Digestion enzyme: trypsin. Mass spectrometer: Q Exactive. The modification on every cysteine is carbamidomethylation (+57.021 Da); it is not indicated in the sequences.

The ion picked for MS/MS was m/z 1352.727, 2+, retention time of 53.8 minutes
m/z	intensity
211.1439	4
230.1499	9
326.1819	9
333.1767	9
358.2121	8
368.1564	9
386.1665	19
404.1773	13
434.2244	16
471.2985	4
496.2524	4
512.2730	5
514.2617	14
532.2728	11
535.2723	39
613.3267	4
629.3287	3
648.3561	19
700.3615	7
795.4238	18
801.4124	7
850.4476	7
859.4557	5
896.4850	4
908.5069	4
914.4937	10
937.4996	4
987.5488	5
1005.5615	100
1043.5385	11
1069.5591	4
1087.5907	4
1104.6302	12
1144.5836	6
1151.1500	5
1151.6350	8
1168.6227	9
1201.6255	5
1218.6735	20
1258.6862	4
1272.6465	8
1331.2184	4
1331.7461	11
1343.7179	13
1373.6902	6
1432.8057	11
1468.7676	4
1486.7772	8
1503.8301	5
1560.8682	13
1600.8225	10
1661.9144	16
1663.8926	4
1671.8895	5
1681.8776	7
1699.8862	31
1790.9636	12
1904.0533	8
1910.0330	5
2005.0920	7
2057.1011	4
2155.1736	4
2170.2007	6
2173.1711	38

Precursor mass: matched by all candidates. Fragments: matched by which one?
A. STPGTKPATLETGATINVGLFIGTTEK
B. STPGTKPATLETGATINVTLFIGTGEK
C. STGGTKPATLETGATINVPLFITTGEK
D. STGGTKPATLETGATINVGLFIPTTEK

The answer is C. A count of matched b and y ions gives 8 for A, 3 for B, 36 for C and 29 for D.

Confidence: 0.99
Labelled peaks: internal PL at 211.1439, internal TK at 230.1499, y3 at 333.1767, internal PLF at 358.2121, b5-H2O at 386.1665, b5 at 404.1773, y4 at 434.2244, internal PLFI at 471.2985, internal PATLE at 512.2730, b6-H2O at 514.2617, b6 at 532.2728, y5 at 535.2723, b7 at 629.3287, y6 at 648.3561, b8 at 700.3615, y7 at 795.4238, b9 at 801.4124, b18++ at 850.4476, b10-H2O at 896.4850, y8 at 908.5069, b10 at 914.4937, y9-H2O at 987.5488, y9 at 1005.5615, b11 at 1043.5385, y10 at 1104.6302, b12 at 1144.5836, y22++ at 1151.1500, y11 at 1218.6735, y25++ at 1258.6862, b14 at 1272.6465, y12 at 1331.7461, precursor-H2O++ at 1343.7179, b15 at 1373.6902, y13 at 1432.8057, b16-H2O at 1468.7676, b16 at 1486.7772, y14 at 1503.8301, y15 at 1560.8682, b17 at 1600.8225, y16 at 1661.9144, a18 at 1671.8895, b18-H2O at 1681.8776, b18 at 1699.8862, y17 at 1790.9636, y18 at 1904.0533, b20 at 1910.0330, y19 at 2005.0920, b21 at 2057.1011, y21-H2O at 2155.1736, y21 at 2173.1711